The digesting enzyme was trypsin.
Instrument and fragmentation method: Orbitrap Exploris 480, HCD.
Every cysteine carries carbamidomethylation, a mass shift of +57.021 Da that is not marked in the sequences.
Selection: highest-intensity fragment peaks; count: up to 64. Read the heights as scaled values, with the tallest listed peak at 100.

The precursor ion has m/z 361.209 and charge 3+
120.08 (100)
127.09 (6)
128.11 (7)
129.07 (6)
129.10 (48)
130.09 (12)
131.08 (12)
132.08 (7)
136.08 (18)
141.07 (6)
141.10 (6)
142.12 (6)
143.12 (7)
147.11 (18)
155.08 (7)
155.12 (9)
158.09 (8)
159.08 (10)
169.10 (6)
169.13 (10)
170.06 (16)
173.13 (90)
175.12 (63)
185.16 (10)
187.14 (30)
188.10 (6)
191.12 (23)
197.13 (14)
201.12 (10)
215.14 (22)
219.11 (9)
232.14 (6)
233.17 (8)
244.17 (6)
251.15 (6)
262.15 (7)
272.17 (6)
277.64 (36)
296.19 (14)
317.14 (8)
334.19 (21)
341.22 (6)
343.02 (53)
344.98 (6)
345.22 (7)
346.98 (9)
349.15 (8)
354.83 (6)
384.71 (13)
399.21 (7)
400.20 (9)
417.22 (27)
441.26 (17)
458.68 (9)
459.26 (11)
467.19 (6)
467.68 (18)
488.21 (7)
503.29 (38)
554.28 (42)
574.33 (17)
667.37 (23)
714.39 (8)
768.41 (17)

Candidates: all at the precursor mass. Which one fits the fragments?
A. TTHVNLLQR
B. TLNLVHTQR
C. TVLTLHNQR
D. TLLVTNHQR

TVLTLHNQR (C).

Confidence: 99%
Fragment matches: 173.13 a2; 175.12 y1; 554.28 y4; 277.64 y4²⁺; 417.22 y3; 667.37 y5; 334.19 y5²⁺; 441.26 y7²⁺; 768.41 y6; 296.19 b3-H2O; 384.71 y6²⁺; 201.12 b2; 400.20 y3-NH3; 158.09 y1-NH3; 399.21 y3-H2O